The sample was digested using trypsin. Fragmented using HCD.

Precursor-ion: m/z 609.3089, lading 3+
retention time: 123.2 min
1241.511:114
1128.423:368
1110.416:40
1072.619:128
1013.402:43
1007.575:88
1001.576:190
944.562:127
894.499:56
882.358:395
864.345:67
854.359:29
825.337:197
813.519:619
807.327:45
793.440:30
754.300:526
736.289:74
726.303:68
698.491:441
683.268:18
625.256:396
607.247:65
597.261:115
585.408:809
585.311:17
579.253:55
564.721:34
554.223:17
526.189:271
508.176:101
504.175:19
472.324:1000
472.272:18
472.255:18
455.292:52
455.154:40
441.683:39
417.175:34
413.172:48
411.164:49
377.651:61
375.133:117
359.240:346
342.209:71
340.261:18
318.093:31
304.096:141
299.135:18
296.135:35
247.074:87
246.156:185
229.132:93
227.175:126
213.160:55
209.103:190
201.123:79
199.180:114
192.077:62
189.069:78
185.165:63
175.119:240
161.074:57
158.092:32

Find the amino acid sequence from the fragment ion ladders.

The precursor m/z of 609.3089 at charge 3+ translates to a neutral mass of 1824.905 Da.

y-ion ladder, read starting at the C-terminus, from H2O plus a proton (19.018):
y1 175.119: +156.101 = R
y2 246.156: +71.037 = A
y3 359.240: +113.084 = L/I
y4 472.324: +113.084 = L/I
y5 585.408: +113.084 = L/I
y6 698.491: +113.083 = L/I
y7 813.519: +115.028 = D
y8 944.562: +131.043 = M
y9 1001.576: +57.014 = G
y10 1072.619: +71.043 = A
End of the y ladder to MH+: 753.29 = a gap, not read here

From the N-terminus, the b series, with one proton (1.007) as its origin:
b2 209.103: +208.096 = a gap that fits A + H (order open)
b3 296.135: +87.032 = S
b4 411.164: +115.029 = D
b5 526.189: +115.025 = D
b6 625.256: +99.067 = V
b7 754.300: +129.044 = E
b8 825.337: +71.037 = A
b9 882.358: +57.021 = G
b10 1013.402: +131.044 = M
b11 1128.423: +115.021 = D
b12 1241.511: +113.088 = L/I

The steps fix [gap 208.096]SDDVEAGMDLLLLAR, where a mass stands for residues that they leave open. I and L are not distinguished.

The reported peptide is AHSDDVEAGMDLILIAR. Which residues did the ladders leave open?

208.096 = AH (calculated 208.096)
Whole peptide: calculated 1824.904 Da, measured 1824.905.

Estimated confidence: confident
Fragment assignments: y1-NH3 at 158.092 | GM-CO internal at 161.074 | y1 at 175.119 | GM internal at 189.069 | LI-CO internal at 199.180 | b2 at 209.103 | LI internal at 227.175 | y2-NH3 at 229.132 | y2 at 246.156 | MD internal at 247.074 | b3 at 296.135 | GMD internal at 304.096 | SDD internal at 318.093 | LIL internal at 340.261 | y3 at 359.240 | AGMD internal at 375.133 | b7^2 at 377.651 | b4 at 411.164 | b8^2 at 413.172 | b9^2 at 441.683 | HSDD internal at 455.154 | y4-NH3 at 455.292 | y4 at 472.324 | b5-H2O at 508.176 | b5 at 526.189 | b11^2 at 564.721 | y5 at 585.408 | a6 at 597.261 | b6-H2O at 607.247 | b6 at 625.256 | y6 at 698.491 | a7 at 726.303 | b7-H2O at 736.289 | b7 at 754.300 | b8-H2O at 807.327 | y7 at 813.519 | b8 at 825.337 | a9 at 854.359 | b9-H2O at 864.345 | b9 at 882.358 | y8 at 944.562 | y9 at 1001.576 | b10 at 1013.402 | y10 at 1072.619 | b11-H2O at 1110.416 | b11 at 1128.423 | b12 at 1241.511